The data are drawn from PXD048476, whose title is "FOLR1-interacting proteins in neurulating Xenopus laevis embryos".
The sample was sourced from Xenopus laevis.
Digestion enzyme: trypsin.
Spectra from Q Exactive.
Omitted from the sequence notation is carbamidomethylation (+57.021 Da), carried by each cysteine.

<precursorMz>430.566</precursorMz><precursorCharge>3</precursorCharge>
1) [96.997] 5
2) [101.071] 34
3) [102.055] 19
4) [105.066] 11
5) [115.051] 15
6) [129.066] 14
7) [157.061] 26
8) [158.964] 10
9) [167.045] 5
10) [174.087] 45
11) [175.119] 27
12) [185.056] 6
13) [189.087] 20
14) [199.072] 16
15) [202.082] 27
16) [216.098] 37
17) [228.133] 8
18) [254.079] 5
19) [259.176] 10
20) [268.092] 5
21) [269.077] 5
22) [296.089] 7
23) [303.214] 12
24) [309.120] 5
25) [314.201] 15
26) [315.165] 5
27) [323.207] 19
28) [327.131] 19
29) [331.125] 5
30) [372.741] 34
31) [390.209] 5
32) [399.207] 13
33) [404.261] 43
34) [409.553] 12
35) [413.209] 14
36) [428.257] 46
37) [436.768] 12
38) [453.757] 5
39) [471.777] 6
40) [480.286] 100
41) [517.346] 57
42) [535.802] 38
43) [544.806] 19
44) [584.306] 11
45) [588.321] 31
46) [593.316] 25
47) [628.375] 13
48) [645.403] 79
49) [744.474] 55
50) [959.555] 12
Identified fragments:
m/z 175.119: y1 +R
m/z 303.214: y2 +K
m/z 404.261: y3 +T
m/z 517.346: y4 +L
m/z 259.176: y4^2
m/z 645.403: y5 +Q
m/z 323.207: y5^2
m/z 744.474: y6 +V
m/z 372.741: y6^2
m/z 436.768: y7^2 +Q
m/z 959.555: y8 +S
m/z 480.286: y8^2
m/z 544.806: y9^2 +E
m/z 588.321: y10^2 +S
m/z 202.082: b2 +NS
m/z 331.125: b3 +E
m/z 628.375: y5-NH3
m/z 314.201: y5-H2O^2
m/z 428.257: y7-NH3^2
m/z 471.777: y8-NH3^2
m/z 535.802: y9-H2O^2
m/z 185.056: b2-NH3
m/z 174.087: a2
m/z 216.098: int. SQ
m/z 228.133: int. QV
m/z 315.165: int. SQV
m/z 101.071: imm. Q
m/z 102.055: imm. E
Rank 1: NSESQVQLTKR
Conf.: 99%
Mods: none; Explained intensity: 76%; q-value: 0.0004; Precursor neutral mass: 1288.676 Da